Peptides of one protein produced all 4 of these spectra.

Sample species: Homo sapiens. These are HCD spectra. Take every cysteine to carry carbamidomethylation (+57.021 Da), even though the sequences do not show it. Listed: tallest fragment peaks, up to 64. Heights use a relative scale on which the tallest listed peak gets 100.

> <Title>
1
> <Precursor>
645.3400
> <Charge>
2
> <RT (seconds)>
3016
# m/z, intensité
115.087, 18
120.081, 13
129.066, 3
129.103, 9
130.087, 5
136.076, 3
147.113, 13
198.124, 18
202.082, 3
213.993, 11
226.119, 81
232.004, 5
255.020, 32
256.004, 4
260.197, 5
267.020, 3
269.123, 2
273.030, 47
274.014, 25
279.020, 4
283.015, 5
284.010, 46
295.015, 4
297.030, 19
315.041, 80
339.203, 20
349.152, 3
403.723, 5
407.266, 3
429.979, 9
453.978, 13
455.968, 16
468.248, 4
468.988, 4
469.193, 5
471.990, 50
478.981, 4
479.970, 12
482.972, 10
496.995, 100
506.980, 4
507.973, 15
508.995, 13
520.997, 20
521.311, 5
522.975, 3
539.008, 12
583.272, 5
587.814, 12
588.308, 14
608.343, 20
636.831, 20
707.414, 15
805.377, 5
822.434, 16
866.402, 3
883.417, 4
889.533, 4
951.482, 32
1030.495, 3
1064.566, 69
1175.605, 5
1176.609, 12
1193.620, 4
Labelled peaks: 120.081 [F immonium]; 129.103 [y1-H2O]; 130.087 [y1-NH3]; 147.113 [y1]; 198.124 [a2]; 226.119 [b2]; 260.197 [y2]; 339.203 [b3]; 349.152 [int. SNF]; 407.266 [y3]; 468.248 [b4]; 521.311 [y4]; 583.272 [b5]; 587.814 [y10-H2O++]; 588.308 [y10-NH3++]; 608.343 [y5]; 636.831 [precursor-NH3++]; 707.414 [y6]; 822.434 [y7]; 883.417 [b8]; 951.482 [y8]; 1030.495 [b9]; 1064.566 [y9]; 1175.605 [y10-NH3]
Possible identities:
* PQLEDVSNFLK | 99%

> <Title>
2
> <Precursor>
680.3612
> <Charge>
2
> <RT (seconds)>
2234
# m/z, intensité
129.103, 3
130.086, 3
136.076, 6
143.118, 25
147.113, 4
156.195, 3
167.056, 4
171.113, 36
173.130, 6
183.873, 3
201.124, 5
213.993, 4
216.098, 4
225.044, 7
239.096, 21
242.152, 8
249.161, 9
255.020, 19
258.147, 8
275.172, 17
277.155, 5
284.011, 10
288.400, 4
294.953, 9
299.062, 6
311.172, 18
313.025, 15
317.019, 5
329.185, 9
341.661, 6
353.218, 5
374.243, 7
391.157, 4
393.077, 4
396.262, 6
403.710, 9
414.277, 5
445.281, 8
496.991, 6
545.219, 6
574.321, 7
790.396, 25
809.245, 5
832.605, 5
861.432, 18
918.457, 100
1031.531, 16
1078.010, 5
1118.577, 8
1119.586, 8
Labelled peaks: 129.103 [y1-H2O]; 130.086 [y1-NH3]; 143.118 [a2]; 147.113 [y1]; 171.113 [b2]; 173.130 [int. SL-CO]; 201.124 [int. SL]; 216.098 [int. GAS]; 242.152 [b3]; 258.147 [y2-NH3]; 275.172 [y2]; 311.172 [b4-H2O]; 329.185 [b4]; 374.243 [y3]; 445.281 [y4]; 574.321 [y5]; 790.396 [y7]; 861.432 [y8]; 918.457 [y9]; 1031.531 [y10]; 1118.577 [y11]; 1119.586 [y11 iso1]
Possible identities:
* GLASLGASEEAVQK | 99%

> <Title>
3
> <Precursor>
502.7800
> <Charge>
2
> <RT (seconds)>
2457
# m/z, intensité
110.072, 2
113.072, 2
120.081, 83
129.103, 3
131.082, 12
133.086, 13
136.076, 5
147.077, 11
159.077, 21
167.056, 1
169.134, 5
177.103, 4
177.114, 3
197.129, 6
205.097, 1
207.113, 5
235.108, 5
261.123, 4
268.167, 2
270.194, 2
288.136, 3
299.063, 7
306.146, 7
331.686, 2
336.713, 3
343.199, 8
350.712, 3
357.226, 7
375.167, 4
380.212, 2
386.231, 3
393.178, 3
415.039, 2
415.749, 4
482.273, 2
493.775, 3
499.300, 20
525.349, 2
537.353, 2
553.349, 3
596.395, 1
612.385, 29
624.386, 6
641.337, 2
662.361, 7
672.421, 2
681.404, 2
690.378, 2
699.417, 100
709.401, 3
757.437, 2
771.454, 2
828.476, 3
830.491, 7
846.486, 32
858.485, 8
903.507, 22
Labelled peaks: 120.081 [F immonium]; 131.082 [a2]; 147.077 [y2]; 159.077 [b2]; 169.134 [int. PV-CO]; 177.103 [int. GF-CO]; 197.129 [int. PV]; 205.097 [int. GF]; 207.113 [int. FS-CO]; 235.108 [int. FS]; 268.167 [int. PVA]; 270.194 [int. IR]; 288.136 [b3-H2O]; 306.146 [b3]; 331.686 [b6++]; 343.199 [y4]; 357.226 [int. SIR]; 375.167 [b4-H2O]; 380.212 [b7++]; 393.178 [b4]; 482.273 [y5-NH3]; 493.775 [precursor-H2O++]; 499.300 [y5]; 612.385 [y6]; 662.361 [b6]; 681.404 [y7-H2O]; 699.417 [y7]; 828.476 [y8-H2O]; 830.491 [a8]; 846.486 [y8]; 858.485 [b8]; 903.507 [y9]
Possible identities:
* TGFSIRPVAG | 99%

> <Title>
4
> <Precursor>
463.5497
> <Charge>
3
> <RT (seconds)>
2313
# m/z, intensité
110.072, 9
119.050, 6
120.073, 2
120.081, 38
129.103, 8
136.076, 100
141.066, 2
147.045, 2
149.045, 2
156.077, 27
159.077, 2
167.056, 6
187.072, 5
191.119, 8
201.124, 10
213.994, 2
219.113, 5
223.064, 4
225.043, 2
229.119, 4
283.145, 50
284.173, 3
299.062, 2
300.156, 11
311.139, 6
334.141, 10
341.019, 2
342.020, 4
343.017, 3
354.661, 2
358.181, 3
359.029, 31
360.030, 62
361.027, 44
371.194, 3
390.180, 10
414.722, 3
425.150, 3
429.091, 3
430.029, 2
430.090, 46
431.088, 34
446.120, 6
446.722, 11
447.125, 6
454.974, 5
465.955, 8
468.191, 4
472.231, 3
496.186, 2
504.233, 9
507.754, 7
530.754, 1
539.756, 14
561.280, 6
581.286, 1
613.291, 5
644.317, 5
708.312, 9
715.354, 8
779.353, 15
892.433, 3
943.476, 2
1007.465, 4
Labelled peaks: 110.072 [H immonium]; 120.081 [F immonium]; 136.076 [Y immonium]; 156.077 [y1]; 159.077 [int. AD-CO]; 187.072 [int. AD]; 191.119 [int. FA-CO]; 201.124 [int. DL-CO]; 219.113 [int. FA]; 229.119 [int. DL]; 283.145 [a2]; 284.173 [y2]; 300.156 [int. ADL]; 311.139 [b2]; 334.141 [int. FAD]; 354.661 [y5++]; 358.181 [y6-CH4SO++]; 371.194 [int. ADLA]; 390.180 [y6++]; 414.722 [y7-CH4SO++]; 425.150 [int. M[Oxidation]NY]; 446.722 [y7++]; 496.186 [int. AM[Oxidation]NY]; 504.233 [y8++]; 507.754 [y9-CH4SO++]; 530.754 [y9-H2O++]; 539.756 [y9++]; 561.280 [y4]; 581.286 [y10-CH4SO++]; 613.291 [y10++]; 644.317 [y5-CH4SO]; 708.312 [y5]; 715.354 [y6-CH4SO]; 779.353 [y6]; 892.433 [y7]; 1007.465 [y8]
Possible identities:
* YFADLAM[Oxidation]NYKH | 99%

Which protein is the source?
Tryptophan 5-hydroxylase 1 (TPH1, P17752).

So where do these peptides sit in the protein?
YFADLAMNYKH (147-157), PQLEDVSNFLK (212-222), TGFSIRPVAG (225-234), GLASLGASEEAVQK (294-307).

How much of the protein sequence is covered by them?
10% of the protein: 46 of 444 residues.